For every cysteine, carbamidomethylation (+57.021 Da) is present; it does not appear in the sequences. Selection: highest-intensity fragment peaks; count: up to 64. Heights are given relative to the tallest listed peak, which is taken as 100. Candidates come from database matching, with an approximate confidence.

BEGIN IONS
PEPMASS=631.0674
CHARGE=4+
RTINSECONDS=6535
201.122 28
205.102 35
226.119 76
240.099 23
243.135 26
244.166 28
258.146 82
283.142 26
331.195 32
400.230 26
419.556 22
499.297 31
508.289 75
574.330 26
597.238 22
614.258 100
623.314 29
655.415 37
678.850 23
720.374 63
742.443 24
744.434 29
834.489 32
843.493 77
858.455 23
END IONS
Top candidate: SGLLYDFIEQSDFYTSPVKSPK (probable)
Modified residues: none | Chemical formula: C117H173N25O37 | Monoisotopic mass: 2520.2424 Da | Share of listed intensity explained: 28% | Bonds covered: 6 of 21 | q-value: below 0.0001 | Source protein: Phosphoserine aminotransferase (serC, Q8DSV3) | Observed mass: 2520.240 Da | Residues whose order the peaks leave open: S1-L3, L4-Y14, P17-K19, P21-K22
Fragment assignments: b(3) (258.146); y(8) (843.493); y(6) (655.415); y(3) (331.195); y(2) (244.166); y(7) (742.443)

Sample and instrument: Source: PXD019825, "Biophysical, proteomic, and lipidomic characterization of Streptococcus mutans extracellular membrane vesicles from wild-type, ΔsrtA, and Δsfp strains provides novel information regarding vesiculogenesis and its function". The material is from Streptococcus mutans serotype C. Recorded for this sample: material: cytoplasmic membrane; medium: Terleckyj defined medium; genotype: srtA deletion. Proteins were subjected to digestion with trypsin. Instrument for these spectra: Q Exactive HF.